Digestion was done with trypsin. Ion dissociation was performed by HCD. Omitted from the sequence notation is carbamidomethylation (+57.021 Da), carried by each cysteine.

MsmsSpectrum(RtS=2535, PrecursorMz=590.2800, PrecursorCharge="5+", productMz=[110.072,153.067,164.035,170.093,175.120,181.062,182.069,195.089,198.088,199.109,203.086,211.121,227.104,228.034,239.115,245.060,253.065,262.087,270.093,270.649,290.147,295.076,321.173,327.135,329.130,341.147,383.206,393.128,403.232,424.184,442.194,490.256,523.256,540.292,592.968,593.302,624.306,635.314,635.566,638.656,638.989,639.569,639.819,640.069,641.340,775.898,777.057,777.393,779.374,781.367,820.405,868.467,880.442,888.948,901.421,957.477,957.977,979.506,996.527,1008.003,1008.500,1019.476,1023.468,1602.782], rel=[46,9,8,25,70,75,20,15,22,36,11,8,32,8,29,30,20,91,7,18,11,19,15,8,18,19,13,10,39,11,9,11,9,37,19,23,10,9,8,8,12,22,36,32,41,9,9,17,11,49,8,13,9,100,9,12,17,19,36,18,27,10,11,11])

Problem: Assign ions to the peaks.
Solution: 175.120 y1, 290.147 y2, 403.232 y3, 540.292 y4, 270.649 y4++, 641.340 y5, 321.173 y5++, 868.467 y8, 996.527 y9, 775.898 y13++, 888.948 y15++, 592.968 y15+++, 957.477 y16++, 638.656 y16+++, 1008.003 y17++, 777.057 y20+++, 262.087 b2, 393.128 b3, 979.506 y9-NH3, 490.256 y9-NH3++, 880.442 y15-NH3++, 198.088 b2-CH4SO, 245.060 b2-NH3, 329.130 b3-CH4SO, 199.109 int PE-CO, 211.121 int TH-CO, 227.104 int PE, 239.115 int TH, 341.147 int PEN, 383.206 int PER, 442.194 int PENT, 781.367 int PERPWD, 110.072 immonium H, 593.302 y15+++ iso1, 638.989 y16+++ iso1, 777.393 y20+++ iso1, 957.977 y16++ iso1, 1008.500 y17++ iso1

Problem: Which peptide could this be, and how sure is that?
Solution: NM[+15.9949]MPENTVTHPERPWDQGGITHLDR (confident, 99%)

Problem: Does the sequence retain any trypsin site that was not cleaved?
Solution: No site was missed.

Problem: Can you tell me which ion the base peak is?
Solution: Assignment for m/z 888.948: y15++, i.e. the last 15 residues (PERPWDQGGITHLDR), charge 2+.